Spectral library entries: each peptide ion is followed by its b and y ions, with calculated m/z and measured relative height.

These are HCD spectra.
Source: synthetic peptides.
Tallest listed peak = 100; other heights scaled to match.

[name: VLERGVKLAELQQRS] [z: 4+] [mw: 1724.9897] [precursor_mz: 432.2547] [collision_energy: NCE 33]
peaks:
106.050 | 6 = y1
195.608 | 1 = y3(2+)
213.160 | 11 = b2
259.638 | 2 = y4(2+)
262.151 | 14 = y2
316.180 | 2 = y5(2+)
390.210 | 100 = y3
391.748 | 3 = b7(2+)
448.290 | 9 = b8(2+)
483.808 | 7 = b9(2+)
498.303 | 3 = b4
505.286 | 10 = y13(3+)
518.268 | 71 = y4
542.981 | 26 = y14(3+)
548.330 | 15 = b10(2+)
555.325 | 23 = b5
604.872 | 5 = b11(2+)
631.352 | 23 = y5
654.393 | 25 = b6
757.426 | 1 = y13(2+)
760.395 | 15 = y6
782.488 | 12 = b7
831.432 | 15 = y7
895.572 | 5 = b8
944.516 | 3 = y8
1095.652 | 2 = b10
$$$$

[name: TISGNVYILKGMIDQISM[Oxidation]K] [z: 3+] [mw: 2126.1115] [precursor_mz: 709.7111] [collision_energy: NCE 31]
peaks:
147.113 | 13 = y1
215.139 | 47 = b2
294.148 | 8 = y2
381.180 | 22 = y3
494.264 | 4 = y4
583.799 | 4 = y10(2+)
622.323 | 15 = y5
640.341 | 4 = y11(2+)
696.883 | 9 = y12(2+)
737.350 | 4 = y6
778.415 | 18 = y13(2+)
827.949 | 3 = y14(2+)
913.481 | 9 = y16(2+)
956.997 | 100 = y17(2+)
1038.496 | 31 = y9
1166.591 | 11 = y10
1279.675 | 11 = y11
1392.759 | 3 = y12
$$$$

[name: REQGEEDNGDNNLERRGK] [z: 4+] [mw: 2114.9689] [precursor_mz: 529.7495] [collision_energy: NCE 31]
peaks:
207.608 | 5 = b3(2+)
236.119 | 4 = b4(2+)
286.151 | 29 = b2
300.640 | 7 = b5(2+)
365.162 | 2 = b6(2+)
379.735 | 2 = y6(2+)
414.210 | 46 = b3
424.885 | 5 = y11(3+)
436.757 | 6 = y7(2+)
463.227 | 3 = y12(3+)
471.231 | 60 = b4
493.778 | 35 = y8(2+)
506.241 | 4 = y13(3+)
551.292 | 25 = y9(2+)
579.802 | 100 = y10(2+)
600.274 | 69 = b5
636.824 | 82 = y11(2+)
694.337 | 85 = y12(2+)
729.316 | 21 = b6
758.859 | 46 = y13(2+)
844.343 | 17 = b7
$$$$

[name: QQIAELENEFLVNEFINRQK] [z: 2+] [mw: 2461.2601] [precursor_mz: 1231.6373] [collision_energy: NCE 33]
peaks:
257.124 | 98 = b2
370.208 | 41 = b3
431.272 | 20 = y3
441.246 | 17 = b4
545.315 | 52 = y4
570.288 | 22 = b5
658.399 | 29 = y5
683.372 | 10 = b6
805.468 | 45 = y6
812.415 | 9 = b7
825.934 | 6 = y13(2+)
890.455 | 2 = y14(2+)
926.458 | 2 = b8
934.510 | 26 = y7
946.997 | 6 = y15(2+)
1011.518 | 6 = y16(2+)
1047.037 | 13 = y17(2+)
1048.553 | 100 = y8
1055.500 | 6 = b9
1103.579 | 14 = y18(2+)
1147.622 | 63 = y9
1158.585 | 9 = b19(2+)
1202.569 | 4 = b10
1260.706 | 48 = y10
1407.774 | 41 = y11
1536.817 | 18 = y12
1650.860 | 21 = y13
1779.902 | 12 = y14
1892.986 | 7 = y15
$$$$

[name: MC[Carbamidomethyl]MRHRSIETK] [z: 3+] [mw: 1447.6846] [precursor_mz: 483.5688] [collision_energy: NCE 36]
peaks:
147.113 | 54 = y1
248.160 | 38 = y2
292.078 | 21 = b2
436.694 | 25 = b6(2+)
480.210 | 20 = b7(2+)
536.752 | 16 = b8(2+)
601.273 | 100 = b9(2+)
651.797 | 18 = b10(2+)
659.329 | 19 = y10(2+)
$$$$

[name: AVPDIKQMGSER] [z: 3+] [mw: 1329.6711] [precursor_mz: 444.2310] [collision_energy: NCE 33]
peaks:
171.113 | 29 = b2
175.119 | 25 = y1
383.193 | 15 = b4
391.194 | 14 = y3
418.208 | 37 = y7(2+)
442.239 | 53 = b8(2+)
448.215 | 91 = y4
474.750 | 39 = y8(2+)
496.277 | 5 = b5
532.264 | 49 = y9(2+)
579.255 | 85 = y5
580.790 | 63 = y10(2+)
707.314 | 100 = y6
835.409 | 55 = y7
948.493 | 20 = y8
1063.520 | 10 = y9
$$$$

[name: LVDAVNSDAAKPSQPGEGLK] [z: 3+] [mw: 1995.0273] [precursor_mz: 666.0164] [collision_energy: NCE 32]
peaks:
147.113 | 12 = y1
213.160 | 33 = b2
260.197 | 4 = y2
317.218 | 11 = y3
328.187 | 23 = b3
399.224 | 14 = b4
456.743 | 4 = y9(2+)
520.790 | 5 = y10(2+)
591.828 | 4 = y12(2+)
600.335 | 37 = y6
649.341 | 4 = y13(2+)
692.857 | 13 = y14(2+)
749.878 | 38 = y15(2+)
799.413 | 18 = y16(2+)
815.426 | 5 = y8
834.931 | 26 = y17(2+)
892.445 | 100 = y18(2+)
912.479 | 80 = y9
941.979 | 17 = y19(2+)
1040.573 | 12 = y10
1111.611 | 7 = y11
1182.648 | 5 = y12
1297.675 | 5 = y13
1384.707 | 7 = y14
$$$$